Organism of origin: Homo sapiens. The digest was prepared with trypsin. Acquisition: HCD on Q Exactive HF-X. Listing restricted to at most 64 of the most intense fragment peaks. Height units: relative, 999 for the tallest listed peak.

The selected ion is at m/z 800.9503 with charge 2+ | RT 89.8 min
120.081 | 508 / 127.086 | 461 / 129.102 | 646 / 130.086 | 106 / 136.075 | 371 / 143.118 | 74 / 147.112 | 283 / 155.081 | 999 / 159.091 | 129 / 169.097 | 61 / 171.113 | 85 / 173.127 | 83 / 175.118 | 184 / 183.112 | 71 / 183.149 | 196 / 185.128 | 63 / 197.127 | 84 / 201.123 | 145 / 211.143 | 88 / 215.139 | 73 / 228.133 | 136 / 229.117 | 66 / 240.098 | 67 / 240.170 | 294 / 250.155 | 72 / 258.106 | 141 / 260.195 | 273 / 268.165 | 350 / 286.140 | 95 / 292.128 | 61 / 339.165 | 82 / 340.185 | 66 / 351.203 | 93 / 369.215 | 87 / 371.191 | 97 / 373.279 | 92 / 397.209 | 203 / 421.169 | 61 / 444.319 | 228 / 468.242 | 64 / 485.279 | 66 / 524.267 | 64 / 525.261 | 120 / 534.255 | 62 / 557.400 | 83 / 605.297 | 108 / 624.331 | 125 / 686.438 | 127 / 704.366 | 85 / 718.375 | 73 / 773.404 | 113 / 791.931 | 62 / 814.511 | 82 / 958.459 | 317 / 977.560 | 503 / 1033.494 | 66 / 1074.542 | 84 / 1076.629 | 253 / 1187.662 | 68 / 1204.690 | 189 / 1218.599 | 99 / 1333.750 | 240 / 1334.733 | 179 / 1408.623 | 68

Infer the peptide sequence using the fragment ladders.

The precursor's neutral mass is 1599.886 Da, given m/z 800.9503 and charge 2+.

Take water plus a proton (19.018) as the start and read the y series from the C-terminus:
y1 147.112: +128.094 = K
y2 260.195: +113.083 = L/I
y3 373.279: +113.084 = L/I
y4 444.319: +71.040 = A
y5 557.400: +113.081 = L/I
y6 686.438: +129.038 = E
y7 814.511: +128.073 = Q
y8 977.560: +163.049 = Y
y9 1076.629: +99.069 = V
y10 1204.690: +128.061 = Q
y11 1333.750: +129.060 = E
Gap from the last y ion to MH+: 267.14 = residues left unassigned

b series from the N-terminal end, starting value H+ (1.007):
b2 155.081: +154.074 = perhaps G + P (order unknown)
b3 268.165: +113.084 = L/I
b4 397.209: +129.044 = E
b5 525.261: +128.052 = Q
b6 624.331: +99.070 = V

Putting the steps together: [gap 154.074]LEQVYQELALLK. This is not a full sequence. L is written for L/I.

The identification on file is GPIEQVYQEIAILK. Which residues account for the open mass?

154.074 = GP (calculated 154.074)
The peptide's calculated mass is 1599.887 Da.

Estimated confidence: 99%
Ions assigned: y1 147.112 | y2 260.195 | y3 373.279 | y4 444.319 | y5 557.400 | y6 686.438 | y7 814.511 | y8 977.560 | y9 1076.629 | y10 1204.690 | y11 1333.750 | b2 155.081 | b3 268.165 | b4 397.209 | b5 525.261 | b6 624.331 | y1-H2O 129.102 | y1-NH3 130.086 | y10-NH3 1187.662 | b3-H2O 250.155 | a2 127.086 | a3 240.170 | a4 369.215 | prec-H2O^2 791.931 | PI-CO internal 183.149 | IA internal 185.128 | PI internal 211.143 | QV internal 228.133 | EQ-H2O internal 240.098 | EQ internal 258.106 | YQ internal 292.128 | PIE internal 340.185 | IEQ internal 371.191 | YQE internal 421.169 | PIEQ internal 468.242 | YQEI internal 534.255 | Y immonium 136.075